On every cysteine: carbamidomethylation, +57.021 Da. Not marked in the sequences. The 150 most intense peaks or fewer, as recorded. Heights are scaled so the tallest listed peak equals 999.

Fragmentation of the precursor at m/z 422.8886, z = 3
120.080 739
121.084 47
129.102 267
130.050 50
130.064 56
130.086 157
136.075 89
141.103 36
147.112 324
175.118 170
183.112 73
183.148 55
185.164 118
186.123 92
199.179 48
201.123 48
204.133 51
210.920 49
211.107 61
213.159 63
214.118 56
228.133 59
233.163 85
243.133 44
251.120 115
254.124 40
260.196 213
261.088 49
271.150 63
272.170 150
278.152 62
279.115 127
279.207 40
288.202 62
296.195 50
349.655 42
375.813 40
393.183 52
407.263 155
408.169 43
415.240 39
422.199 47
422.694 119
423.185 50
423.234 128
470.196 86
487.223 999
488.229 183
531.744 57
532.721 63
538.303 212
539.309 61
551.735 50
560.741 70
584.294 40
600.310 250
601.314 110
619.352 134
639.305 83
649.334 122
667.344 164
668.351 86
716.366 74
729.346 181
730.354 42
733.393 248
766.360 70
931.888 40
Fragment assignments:
m/z 147.112: y1
m/z 260.196: y2
m/z 407.263: y3
m/z 204.133: y3++
m/z 538.303: y4
m/z 667.344: y5
m/z 271.150: b2
m/z 487.223: b4
m/z 600.310: b5
m/z 729.346: b6
m/z 129.102: y1-H2O
m/z 130.086: y1-NH3
m/z 649.334: y5-H2O
m/z 254.124: b2-NH3
m/z 470.196: b4-NH3
m/z 243.133: int LE
m/z 251.120: int MF-CO
m/z 261.088: int EM
m/z 279.115: int MF
m/z 120.080: immonium F
m/z 121.084: immonium F 13C
m/z 488.229: b4 13C
m/z 539.309: y4 13C
m/z 601.314: b5 13C
m/z 668.351: y5 13C
m/z 730.354: b6 13C
Possible sequences:
#1 NRTDLEMFLK | 99%
Precursor mass error: +0.1 ppm | Share of listed intensity explained: 61% | Bonds covered: 7 of 9 | From protein: DRBM domain-containing protein (rde-4, G5EBF5) | Position in protein: 32-41 | Observed mass: 1265.644 Da | Residues whose order the peaks leave open: N1-R2, T3-D4

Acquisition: Sampled organism(s): Caenorhabditis elegans. Experimental condition: material: embryos; treatment: heat stress (26 °C); extract: GFP-Trap immunoprecipitation. The proteins had been digested by trypsin. The instrument in this experiment was Orbitrap Exploris 480; ions were fragmented by HCD.